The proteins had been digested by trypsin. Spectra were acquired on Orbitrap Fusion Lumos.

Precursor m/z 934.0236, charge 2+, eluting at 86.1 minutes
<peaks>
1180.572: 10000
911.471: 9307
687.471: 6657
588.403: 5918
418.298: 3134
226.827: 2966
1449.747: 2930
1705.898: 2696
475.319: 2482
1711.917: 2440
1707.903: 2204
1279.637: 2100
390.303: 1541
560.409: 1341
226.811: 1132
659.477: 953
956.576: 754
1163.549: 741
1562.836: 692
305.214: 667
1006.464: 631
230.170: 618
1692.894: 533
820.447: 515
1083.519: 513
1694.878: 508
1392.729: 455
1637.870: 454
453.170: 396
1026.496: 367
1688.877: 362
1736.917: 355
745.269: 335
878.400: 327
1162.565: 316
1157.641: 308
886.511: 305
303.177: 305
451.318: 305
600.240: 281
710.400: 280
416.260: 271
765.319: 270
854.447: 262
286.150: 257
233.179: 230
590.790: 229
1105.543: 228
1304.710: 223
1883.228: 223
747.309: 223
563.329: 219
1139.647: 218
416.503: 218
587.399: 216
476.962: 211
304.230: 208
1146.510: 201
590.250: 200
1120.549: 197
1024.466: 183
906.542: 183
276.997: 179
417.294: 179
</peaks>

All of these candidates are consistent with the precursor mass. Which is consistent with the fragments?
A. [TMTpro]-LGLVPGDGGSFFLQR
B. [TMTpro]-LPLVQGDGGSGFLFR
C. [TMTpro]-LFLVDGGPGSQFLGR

Option A. b and y ion matches: 20 for A, 2 for B and 2 for C.

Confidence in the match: very high, 99%
Peak assignments: 303.177 is y(2) +QR, 416.260 is y(3) +L, 563.329 is y(4) +F, 710.400 is y(5) +F, 854.447 is y(7) +GS, 911.471 is y(8) +G, 1026.496 is y(9) +D, 1083.519 is y(10) +G, 1180.572 is y(11) +P, 590.790 is y(11)++, 1279.637 is y(12) +V, 1392.729 is y(13) +L, 1449.747 is y(14) +G, 418.298 is b(1) +[TMTpro]-L, 475.319 is b(2) +G, 588.403 is b(3) +L, 687.471 is b(4) +V, 956.576 is b(7) +PGD, 1157.641 is b(10) +GGS, 1304.710 is b(11) +F, 286.150 is y(2)-NH3, 1162.565 is y(11)-H2O, 1163.549 is y(11)-NH3, 390.303 is a(1), 560.409 is a(3), 659.477 is a(4), 305.214 is tag ion